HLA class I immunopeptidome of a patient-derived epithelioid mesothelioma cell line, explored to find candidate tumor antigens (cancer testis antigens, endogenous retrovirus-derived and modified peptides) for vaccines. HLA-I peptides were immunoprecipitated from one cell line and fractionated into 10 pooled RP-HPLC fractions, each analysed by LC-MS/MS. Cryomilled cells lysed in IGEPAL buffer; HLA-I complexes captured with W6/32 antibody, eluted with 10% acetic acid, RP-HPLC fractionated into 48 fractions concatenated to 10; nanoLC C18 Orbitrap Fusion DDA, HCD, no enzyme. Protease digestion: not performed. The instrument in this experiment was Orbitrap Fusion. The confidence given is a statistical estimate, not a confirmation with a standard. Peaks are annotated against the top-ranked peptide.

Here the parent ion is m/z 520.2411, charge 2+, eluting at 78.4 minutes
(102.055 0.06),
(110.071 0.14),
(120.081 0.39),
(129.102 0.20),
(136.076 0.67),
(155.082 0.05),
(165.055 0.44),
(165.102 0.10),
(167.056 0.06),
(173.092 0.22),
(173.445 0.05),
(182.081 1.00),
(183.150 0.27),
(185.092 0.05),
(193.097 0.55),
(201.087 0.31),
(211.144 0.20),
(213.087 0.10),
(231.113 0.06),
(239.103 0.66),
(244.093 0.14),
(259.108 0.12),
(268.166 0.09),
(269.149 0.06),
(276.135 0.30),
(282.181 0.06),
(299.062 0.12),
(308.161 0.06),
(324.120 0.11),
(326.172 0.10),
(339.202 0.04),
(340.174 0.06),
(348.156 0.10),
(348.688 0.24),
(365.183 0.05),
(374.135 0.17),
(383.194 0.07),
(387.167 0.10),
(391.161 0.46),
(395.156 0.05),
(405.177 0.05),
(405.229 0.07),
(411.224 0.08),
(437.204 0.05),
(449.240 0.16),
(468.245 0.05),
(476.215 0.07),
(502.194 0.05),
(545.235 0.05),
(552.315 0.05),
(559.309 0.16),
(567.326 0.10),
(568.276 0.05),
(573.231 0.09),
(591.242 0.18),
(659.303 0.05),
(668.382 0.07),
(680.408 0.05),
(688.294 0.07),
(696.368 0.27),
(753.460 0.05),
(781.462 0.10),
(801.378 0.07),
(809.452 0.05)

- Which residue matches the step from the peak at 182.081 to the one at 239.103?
  That is a gap of 57.022, so it matches glycine (G) (residue mass 57.021).

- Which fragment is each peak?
  102.06	immonium E
120.08	immonium F
136.08	immonium Y
173.09	a2
182.08	y1
201.09	b2
239.10	y2
268.17	internal PLG
326.17	internal DPL
348.16	b3
383.19	internal DPLG
387.17	internal EFQ-H2O
391.16	internal FQD
405.18	internal EFQ
449.24	y4
476.22	b4
573.23	b5-H2O
591.24	b5
688.29	b6
801.38	b7

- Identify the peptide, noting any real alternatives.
  AEFQDPLGY (near certain, 99%)

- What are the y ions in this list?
  y1, y2 and y4.

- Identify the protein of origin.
  Lysine-specific demethylase 5D (KDM5D, Q9BY66), residues 22 to 30.

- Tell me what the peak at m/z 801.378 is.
  The peak at m/z 801.378 is assigned to b7, which represents the first 7 residues (AEFQDPL), charge 1+.